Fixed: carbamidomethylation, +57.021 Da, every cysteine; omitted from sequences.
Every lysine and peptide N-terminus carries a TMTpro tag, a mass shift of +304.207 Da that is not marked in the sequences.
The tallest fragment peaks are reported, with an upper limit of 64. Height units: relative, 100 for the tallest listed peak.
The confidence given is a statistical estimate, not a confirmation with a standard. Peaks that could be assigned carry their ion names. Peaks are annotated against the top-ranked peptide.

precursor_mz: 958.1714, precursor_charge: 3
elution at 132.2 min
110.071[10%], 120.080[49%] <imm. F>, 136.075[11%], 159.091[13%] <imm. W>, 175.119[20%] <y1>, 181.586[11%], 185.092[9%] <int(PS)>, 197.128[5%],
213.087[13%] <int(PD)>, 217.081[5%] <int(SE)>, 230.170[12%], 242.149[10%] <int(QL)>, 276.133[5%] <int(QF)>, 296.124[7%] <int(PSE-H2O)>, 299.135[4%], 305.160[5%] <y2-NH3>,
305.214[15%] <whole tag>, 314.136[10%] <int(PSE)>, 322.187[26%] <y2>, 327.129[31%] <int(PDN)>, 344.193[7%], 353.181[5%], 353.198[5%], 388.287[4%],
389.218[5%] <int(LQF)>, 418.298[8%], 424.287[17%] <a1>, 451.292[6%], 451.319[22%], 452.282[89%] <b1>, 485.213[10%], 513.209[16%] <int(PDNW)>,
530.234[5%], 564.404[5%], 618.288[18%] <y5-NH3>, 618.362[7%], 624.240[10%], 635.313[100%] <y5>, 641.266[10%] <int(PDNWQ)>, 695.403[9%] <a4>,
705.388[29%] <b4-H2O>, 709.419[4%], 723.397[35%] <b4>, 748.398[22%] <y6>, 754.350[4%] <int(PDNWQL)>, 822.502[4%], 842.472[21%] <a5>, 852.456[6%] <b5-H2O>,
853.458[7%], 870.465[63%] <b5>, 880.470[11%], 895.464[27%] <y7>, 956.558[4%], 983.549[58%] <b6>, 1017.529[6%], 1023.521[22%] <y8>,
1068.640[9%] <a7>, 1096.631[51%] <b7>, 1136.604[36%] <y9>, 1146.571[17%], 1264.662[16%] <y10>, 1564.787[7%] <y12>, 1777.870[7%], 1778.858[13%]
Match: FPSSFLLPDNWQLQFIPSEFR [99%]
Formula: C132[13C]7H199N29[15N]2O35; Theoretical neutral mass: 2871.4920 Da; Matched intensity: 80%; Bonds covered: 14 of 20; Protein match: Alpha-1,2-mannosyltransferase ALG9 (Alg9, Q8VDI9); Neutral mass: 2871.492 Da; Order not fixed by the main ion series: P2-S4, P8-D9, N10-W11, P17-E19

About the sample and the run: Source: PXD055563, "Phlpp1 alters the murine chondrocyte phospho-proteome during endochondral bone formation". Sample organism: Mus musculus. The protease here was trypsin. Data acquired on Orbitrap Fusion Lumos.